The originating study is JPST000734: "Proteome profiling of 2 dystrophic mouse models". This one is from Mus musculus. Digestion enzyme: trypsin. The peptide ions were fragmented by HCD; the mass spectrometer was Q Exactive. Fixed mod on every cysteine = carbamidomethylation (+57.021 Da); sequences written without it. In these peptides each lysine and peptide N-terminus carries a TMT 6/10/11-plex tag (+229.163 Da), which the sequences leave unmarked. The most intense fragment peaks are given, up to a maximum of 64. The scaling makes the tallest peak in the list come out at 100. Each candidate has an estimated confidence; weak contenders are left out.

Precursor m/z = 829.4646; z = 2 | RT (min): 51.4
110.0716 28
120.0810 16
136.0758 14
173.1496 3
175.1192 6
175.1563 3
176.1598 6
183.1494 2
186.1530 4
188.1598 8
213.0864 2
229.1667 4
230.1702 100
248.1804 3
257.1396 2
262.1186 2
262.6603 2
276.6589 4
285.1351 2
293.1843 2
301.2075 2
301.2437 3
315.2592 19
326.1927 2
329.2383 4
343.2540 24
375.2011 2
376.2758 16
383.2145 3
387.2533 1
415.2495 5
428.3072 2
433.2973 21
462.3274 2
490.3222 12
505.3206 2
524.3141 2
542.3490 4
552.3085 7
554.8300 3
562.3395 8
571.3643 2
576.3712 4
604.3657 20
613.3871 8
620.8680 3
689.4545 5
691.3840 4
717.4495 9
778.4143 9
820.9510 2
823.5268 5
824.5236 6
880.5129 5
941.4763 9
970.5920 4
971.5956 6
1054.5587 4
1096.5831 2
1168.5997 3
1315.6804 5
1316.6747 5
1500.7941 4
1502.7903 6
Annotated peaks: 230.1702: tag ion; 343.2540: b1; 433.2973: y2; 604.3657: b3; 315.2592: a1; 120.0810: imm F; 376.2758: y1; 136.0758: imm Y; 490.3222: b2; 717.4495: b4; 941.4763: y6; 778.4143: y5; 562.3395: y3; 880.5129: b5; 689.4545: a4; 1316.6747: y9 isotope; 1315.6804: y9; 1054.5587: y7; 576.3712: a3; 691.3840: y4; 1168.5997: y8; 462.3274: a2; 375.2011: internal-FNL; 1096.5831: b7; 820.9510: p-17^2; 262.1186: internal-FN
Sequence: IFNLYSEEGK
Match probability: 0.99
PTMs: only the fixed ones
Matched intensity: 66%
Backbone bonds with an ion: 9 of 9
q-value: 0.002
Protein's organism: Mus musculus
Specificity: one end was not made by the enzyme
Residues whose order the peaks leave open: none